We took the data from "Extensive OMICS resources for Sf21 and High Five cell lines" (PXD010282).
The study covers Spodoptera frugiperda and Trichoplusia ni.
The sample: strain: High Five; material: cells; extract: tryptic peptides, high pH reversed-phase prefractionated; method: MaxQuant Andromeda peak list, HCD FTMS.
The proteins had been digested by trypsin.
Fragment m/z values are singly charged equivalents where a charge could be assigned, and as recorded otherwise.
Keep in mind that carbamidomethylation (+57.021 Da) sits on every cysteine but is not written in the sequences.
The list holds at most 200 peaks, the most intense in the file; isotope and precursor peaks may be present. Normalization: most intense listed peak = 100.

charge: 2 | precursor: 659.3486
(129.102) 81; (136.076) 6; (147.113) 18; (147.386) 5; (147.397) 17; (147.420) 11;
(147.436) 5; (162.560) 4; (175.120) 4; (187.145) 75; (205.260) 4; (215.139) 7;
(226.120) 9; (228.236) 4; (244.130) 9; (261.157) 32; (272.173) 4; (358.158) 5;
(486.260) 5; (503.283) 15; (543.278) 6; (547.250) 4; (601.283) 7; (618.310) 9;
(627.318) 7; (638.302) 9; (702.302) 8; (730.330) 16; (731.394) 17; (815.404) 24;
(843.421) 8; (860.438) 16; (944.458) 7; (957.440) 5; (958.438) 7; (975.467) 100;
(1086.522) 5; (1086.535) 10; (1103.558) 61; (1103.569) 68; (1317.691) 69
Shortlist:
* TLKDEIDELNK 99%
Mods: none | Matched intensity: 71% | Bonds covered: 9 of 10 | Source protein: Plasminogen activator inhibitor 1 RNA-binding protein-like (LOC113508773, A0A7E5X365) | Location: 203-213 | Organism: Trichoplusia ni | Observed mass: 1316.683 Da | Termini: one end was not made by the enzyme
Annotated peaks: 129.102 (y(1)-H2O) | 147.113 (y(1)) | 187.145 (a(2)) | 215.139 (b(2)) | 244.130 (y(2)-NH3) | 261.157 (y(2)) | 358.158 (internal-DEI) | 486.260 (y(4)-NH3) | 503.283 (y(4)) | 543.278 (y(9)-H2O²⁺) | 601.283 (y(5)-NH3) | 618.310 (y(5)) | 731.394 (y(6)) | 860.438 (y(7)) | 944.458 (b(8)) | 958.438 (y(8)-NH3) | 975.467 (y(8)) | 1086.535 (y(9)-NH3) | 1103.558 (y(9)) | 1317.691 (precursor)